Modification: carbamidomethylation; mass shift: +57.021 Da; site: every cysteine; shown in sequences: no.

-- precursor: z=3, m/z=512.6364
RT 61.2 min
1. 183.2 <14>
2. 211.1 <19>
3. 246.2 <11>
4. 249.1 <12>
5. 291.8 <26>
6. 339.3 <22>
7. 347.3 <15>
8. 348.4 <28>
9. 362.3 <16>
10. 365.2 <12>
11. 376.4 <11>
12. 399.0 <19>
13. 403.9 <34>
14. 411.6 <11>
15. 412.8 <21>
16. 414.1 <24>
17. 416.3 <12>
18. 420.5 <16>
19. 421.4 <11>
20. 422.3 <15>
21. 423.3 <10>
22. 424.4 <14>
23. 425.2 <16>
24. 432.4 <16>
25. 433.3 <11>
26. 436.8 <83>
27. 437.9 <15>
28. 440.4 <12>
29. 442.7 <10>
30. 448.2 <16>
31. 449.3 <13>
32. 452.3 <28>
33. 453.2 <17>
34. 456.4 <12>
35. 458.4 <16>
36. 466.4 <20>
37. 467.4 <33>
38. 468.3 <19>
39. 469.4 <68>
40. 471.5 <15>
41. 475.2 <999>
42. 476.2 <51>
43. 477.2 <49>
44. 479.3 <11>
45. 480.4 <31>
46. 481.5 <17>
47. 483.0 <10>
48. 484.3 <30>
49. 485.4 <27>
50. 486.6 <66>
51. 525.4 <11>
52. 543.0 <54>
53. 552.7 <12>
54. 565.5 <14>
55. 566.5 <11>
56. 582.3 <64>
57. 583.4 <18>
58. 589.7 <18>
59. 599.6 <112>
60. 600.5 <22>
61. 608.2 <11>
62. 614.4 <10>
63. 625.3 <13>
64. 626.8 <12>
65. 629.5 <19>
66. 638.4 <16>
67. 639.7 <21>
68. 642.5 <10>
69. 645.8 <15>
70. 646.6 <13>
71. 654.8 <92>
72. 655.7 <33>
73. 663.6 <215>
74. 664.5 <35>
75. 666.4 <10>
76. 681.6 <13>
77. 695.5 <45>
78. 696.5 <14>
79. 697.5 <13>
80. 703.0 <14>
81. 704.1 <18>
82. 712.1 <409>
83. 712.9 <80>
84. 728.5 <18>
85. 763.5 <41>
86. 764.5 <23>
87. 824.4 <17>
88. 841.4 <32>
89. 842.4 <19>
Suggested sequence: LPQLLFELAHQVK
Conf.: firm, 99%
Modifications: none; Molecular formula: C73H118N18O18; Monoisotopic mass: 1534.8871 Da; Protein: ZFP family member (TCDM_02840, V5BKY3); Position in protein: 389-401; Organism: Trypanosoma cruzi; Precursor neutral mass: 1534.887 Da; Residues the ladder does not order: L5-E7, A9-K13
Fragment ions: 582.3 = y5 | 291.8 = y5(2+) | 543.0 = y9(2+) | 599.6 = y10(2+) +L | 663.6 = y11(2+) +Q | 712.1 = y12(2+) +P | 475.2 = y12(3+) | 339.3 = b3 +LPQ | 452.3 = b4 +L | 841.4 = b7 +LFE | 436.8 = y11-H2O(3+) | 654.8 = y11-NH3(2+) or y11-H2O(2+) | 583.4 = y5+i | 842.4 = b7+i

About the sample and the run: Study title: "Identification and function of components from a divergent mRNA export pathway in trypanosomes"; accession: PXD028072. Sample species: Trypanosoma cruzi Dm28c. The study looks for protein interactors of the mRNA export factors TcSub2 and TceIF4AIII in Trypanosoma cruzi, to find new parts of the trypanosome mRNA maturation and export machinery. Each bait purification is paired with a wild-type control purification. Conditions of this sample: strain: Dm28c; treatment: pull-down bait TcSub2. The peptides result from digestion with trypsin. Instrument of acquisition: LTQ Orbitrap XL ETD. MS2 resolution: low (0.5 m/z tolerance).